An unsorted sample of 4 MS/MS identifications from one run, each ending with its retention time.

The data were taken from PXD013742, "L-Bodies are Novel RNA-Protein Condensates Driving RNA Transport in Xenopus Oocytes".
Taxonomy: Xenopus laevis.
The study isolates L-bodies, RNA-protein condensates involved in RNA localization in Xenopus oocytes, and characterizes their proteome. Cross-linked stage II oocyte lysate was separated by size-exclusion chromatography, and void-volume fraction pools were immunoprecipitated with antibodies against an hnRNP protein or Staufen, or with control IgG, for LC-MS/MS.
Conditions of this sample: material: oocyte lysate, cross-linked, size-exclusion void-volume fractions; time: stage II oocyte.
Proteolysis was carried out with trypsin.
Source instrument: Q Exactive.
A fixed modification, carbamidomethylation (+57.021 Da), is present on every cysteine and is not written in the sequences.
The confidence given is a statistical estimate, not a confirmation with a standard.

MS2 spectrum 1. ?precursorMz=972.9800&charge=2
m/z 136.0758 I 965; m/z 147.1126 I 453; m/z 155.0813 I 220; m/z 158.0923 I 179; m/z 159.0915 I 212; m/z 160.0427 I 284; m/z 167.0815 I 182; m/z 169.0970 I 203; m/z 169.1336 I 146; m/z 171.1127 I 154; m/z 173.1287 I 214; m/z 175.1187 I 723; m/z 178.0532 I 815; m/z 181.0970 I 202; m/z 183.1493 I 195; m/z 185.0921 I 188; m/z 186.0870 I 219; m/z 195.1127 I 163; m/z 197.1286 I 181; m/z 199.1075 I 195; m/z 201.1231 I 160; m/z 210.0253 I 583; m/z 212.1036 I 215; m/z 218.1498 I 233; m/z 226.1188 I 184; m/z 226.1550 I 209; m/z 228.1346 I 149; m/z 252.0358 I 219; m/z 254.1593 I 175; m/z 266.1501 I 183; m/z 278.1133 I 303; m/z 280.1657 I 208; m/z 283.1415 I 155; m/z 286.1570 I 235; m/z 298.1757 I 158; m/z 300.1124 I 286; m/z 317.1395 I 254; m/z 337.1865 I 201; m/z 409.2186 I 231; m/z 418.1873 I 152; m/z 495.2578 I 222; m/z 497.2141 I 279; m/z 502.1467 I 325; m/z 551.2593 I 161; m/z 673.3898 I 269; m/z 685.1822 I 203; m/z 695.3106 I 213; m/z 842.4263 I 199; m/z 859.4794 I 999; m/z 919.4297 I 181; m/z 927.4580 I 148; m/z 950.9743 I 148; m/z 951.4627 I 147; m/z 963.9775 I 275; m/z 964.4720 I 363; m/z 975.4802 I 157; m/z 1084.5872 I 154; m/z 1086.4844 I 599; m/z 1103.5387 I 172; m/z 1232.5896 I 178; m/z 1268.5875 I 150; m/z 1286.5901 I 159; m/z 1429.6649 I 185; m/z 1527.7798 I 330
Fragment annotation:
m/z 175.1187: y1
m/z 409.2186: y3
m/z 859.4794: y7
m/z 1103.5387: y9
m/z 1232.5896: y10
m/z 1527.7798: y13
m/z 317.1395: b2
m/z 418.1873: b3
m/z 842.4263: b7
m/z 1086.4844: b9
m/z 1286.5901: b11
m/z 158.0923: y1-NH3
m/z 300.1124: b2-NH3
m/z 1268.5875: b11-H2O
m/z 963.9775: precursor-H2O^2
m/z 964.4720: precursor-NH3^2
m/z 280.1657: internal TPV-H2O
m/z 298.1757: internal TPV
Match: CRTPVVEEDLSHLFSR, almost certain
RT (min): 45.1

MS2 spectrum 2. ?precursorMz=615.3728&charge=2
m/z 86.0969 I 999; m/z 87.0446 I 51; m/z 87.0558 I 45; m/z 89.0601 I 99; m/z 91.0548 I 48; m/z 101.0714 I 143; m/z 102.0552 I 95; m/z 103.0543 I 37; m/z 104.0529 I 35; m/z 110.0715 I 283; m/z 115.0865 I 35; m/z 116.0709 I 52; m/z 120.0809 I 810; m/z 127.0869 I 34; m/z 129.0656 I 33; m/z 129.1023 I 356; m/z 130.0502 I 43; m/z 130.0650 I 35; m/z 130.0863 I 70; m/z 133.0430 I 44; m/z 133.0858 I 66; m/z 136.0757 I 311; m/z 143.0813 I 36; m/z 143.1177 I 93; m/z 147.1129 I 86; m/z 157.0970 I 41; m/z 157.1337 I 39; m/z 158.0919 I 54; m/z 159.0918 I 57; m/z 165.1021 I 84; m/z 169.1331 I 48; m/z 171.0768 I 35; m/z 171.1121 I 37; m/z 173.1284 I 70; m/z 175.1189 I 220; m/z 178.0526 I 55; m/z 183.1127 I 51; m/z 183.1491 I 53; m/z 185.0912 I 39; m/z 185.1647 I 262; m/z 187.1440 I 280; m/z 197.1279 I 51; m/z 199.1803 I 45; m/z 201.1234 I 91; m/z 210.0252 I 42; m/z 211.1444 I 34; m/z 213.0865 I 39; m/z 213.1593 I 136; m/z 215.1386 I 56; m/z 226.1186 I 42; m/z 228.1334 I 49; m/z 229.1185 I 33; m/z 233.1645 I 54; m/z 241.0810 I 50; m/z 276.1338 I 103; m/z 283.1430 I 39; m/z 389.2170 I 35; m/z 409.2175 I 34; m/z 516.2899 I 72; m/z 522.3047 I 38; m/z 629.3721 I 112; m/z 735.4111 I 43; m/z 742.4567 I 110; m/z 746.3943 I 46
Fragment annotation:
m/z 175.1189: y1
m/z 516.2899: y4
m/z 629.3721: y5
m/z 742.4567: y6
m/z 213.1593: b2
m/z 158.0919: y1-NH3
m/z 185.1647: a2
m/z 228.1334: internal LN
m/z 276.1338: internal FQ
m/z 389.2170: internal LFQ
m/z 86.0969: immonium L/I
m/z 87.0558: immonium N
m/z 101.0714: immonium Q
m/z 120.0809: immonium F
Match: VLFQLLNQVR, almost certain
RT (min): 52.1

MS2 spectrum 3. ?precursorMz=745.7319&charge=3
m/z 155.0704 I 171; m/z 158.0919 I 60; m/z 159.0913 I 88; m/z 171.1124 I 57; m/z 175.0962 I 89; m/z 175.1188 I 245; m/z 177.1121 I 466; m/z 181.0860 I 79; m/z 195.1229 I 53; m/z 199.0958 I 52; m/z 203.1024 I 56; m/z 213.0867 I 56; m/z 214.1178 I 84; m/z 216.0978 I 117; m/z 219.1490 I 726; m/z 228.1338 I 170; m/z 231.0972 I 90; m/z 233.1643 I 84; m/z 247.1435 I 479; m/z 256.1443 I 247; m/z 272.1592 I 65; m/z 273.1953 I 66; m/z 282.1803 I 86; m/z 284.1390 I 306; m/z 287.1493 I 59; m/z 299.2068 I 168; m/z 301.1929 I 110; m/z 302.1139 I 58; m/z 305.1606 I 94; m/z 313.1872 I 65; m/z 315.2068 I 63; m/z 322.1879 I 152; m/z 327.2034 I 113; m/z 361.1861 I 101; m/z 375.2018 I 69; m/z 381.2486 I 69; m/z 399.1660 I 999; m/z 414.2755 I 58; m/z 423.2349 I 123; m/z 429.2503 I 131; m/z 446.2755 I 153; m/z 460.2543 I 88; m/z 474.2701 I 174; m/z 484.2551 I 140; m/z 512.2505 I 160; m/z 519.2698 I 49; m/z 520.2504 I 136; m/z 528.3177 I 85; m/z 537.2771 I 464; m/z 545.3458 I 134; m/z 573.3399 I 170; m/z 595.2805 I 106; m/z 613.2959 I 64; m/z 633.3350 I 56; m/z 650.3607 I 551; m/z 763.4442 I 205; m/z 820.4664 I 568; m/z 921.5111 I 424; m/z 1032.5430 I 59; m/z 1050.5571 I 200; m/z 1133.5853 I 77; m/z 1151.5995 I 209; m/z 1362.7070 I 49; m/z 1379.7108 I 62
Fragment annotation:
m/z 175.1188: y1
m/z 322.1879: y2
m/z 423.2349: y3
m/z 537.2771: y4
m/z 650.3607: y5
m/z 763.4442: y6
m/z 820.4664: y7
m/z 921.5111: y8
m/z 1050.5571: y9
m/z 1151.5995: y10
m/z 1379.7108: y12
m/z 247.1435: b2
m/z 474.2701: b5
m/z 573.3399: b6
m/z 158.0919: y1-NH3
m/z 305.1606: y2-NH3
m/z 519.2698: y4-H2O
m/z 520.2504: y4-NH3
m/z 633.3350: y5-NH3
m/z 1032.5430: y9-H2O
m/z 1133.5853: y10-H2O
m/z 219.1490: a2
m/z 446.2755: a5
m/z 545.3458: a6
m/z 171.1124: internal LG
m/z 203.1024: internal TE-CO
m/z 213.0867: internal TE-H2O
m/z 214.1178: internal GGV
m/z 216.0978: internal NT
m/z 228.1338: internal IN
m/z 231.0972: internal TE
m/z 256.1443: internal PW-CO
m/z 272.1592: internal TGL
m/z 284.1390: internal PW
m/z 302.1139: internal WD
m/z 327.2034: internal LGGV
m/z 375.2018: internal FLGG
m/z 399.1660: internal PWD
m/z 512.2505: internal PWDI
m/z 613.2959: internal PWDIT
m/z 159.0913: immonium W
Match: VFLGGVPWDITETGLINTFR, almost certain
RT (min): 74.8

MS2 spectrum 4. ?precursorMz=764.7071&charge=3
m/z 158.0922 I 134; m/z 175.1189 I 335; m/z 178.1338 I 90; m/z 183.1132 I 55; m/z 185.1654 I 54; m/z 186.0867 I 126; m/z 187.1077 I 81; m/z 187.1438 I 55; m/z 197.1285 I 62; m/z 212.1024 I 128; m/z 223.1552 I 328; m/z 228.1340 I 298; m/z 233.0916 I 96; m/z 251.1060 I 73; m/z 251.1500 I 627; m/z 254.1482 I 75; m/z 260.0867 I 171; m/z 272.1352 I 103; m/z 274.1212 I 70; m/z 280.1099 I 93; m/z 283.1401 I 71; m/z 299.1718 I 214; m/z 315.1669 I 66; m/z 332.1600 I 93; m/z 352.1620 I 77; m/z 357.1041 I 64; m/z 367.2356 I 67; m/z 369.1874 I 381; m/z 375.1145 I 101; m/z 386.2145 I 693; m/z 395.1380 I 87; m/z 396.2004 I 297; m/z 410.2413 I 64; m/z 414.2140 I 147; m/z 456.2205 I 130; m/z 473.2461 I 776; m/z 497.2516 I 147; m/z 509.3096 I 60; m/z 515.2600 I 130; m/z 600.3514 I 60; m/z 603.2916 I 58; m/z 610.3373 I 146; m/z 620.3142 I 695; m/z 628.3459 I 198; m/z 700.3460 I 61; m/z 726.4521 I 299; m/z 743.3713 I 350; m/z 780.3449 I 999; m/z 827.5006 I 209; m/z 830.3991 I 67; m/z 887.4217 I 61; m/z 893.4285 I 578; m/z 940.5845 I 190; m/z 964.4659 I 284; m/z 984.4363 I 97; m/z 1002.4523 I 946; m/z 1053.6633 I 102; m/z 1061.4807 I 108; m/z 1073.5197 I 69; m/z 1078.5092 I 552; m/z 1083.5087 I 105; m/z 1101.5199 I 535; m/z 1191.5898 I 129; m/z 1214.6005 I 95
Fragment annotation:
m/z 175.1189: y1
m/z 386.2145: y3
m/z 473.2461: y4
m/z 620.3142: y5
m/z 780.3449: y6
m/z 893.4285: y7
m/z 964.4659: y8
m/z 1078.5092: y9
m/z 1191.5898: y10
m/z 251.1500: b2
m/z 414.2140: b3
m/z 515.2600: b4
m/z 628.3459: b5
m/z 743.3713: b6
m/z 830.3991: b7
m/z 887.4217: b8
m/z 1002.4523: b9
m/z 1101.5199: b10
m/z 1214.6005: b11
m/z 700.3460: b13^2
m/z 158.0922: y1-NH3
m/z 272.1352: y2-NH3
m/z 369.1874: y3-NH3
m/z 456.2205: y4-NH3
m/z 603.2916: y5-NH3
m/z 1061.4807: y9-NH3
m/z 396.2004: b3-H2O
m/z 497.2516: b4-H2O
m/z 610.3373: b5-H2O
m/z 984.4363: b9-H2O
m/z 1083.5087: b10-H2O
m/z 223.1552: a2
m/z 600.3514: a5
m/z 1073.5197: a10
m/z 186.0867: internal NA
m/z 212.1024: internal PN
m/z 228.1340: internal IN
m/z 260.0867: internal DSG
m/z 274.1212: internal LC
m/z 299.1718: internal INA
m/z 332.1600: internal FSP
m/z 375.1145: internal DSGD
m/z 395.1380: internal CFS
Match: HLYTLDSGDVINALCFSPNR, almost certain
RT (min): 55.7